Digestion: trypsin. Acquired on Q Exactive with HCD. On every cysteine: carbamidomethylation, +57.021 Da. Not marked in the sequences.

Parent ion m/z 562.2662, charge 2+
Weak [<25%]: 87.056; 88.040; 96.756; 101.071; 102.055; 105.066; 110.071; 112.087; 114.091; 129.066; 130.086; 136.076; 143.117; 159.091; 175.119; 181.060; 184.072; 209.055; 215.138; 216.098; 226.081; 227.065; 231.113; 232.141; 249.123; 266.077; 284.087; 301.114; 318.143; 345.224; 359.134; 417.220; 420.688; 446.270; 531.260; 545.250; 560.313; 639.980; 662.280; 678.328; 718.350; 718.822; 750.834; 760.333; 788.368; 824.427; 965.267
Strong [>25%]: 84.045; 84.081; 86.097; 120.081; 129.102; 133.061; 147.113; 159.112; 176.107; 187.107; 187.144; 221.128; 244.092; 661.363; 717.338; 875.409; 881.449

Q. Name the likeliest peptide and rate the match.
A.
- FTSAWNNQR [0.99]

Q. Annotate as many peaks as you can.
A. 120.081 is imm(F), 221.128 is a2, 84.045 is imm(Q-NH3), 717.338 is y5, 875.409 is y7, 101.071 is imm(Q), 531.260 is y4, 175.119 is y1, 249.123 is b2, 318.143 is b3-H2O, 231.113 is b2-H2O, 87.056 is imm(N), 159.091 is imm(W), 788.368 is y6, 417.220 is y3, 112.087 is imm(R-NH3)
Probable second peptide in the scan: DQGYTNTLGR (2+), giving 232.141 is y2, 244.092 is b2, 301.114 is b3, 345.224 is y3, 446.270 is y4, 560.313 is y5, 661.363 is y6, 824.427 is y7, 881.449 is y8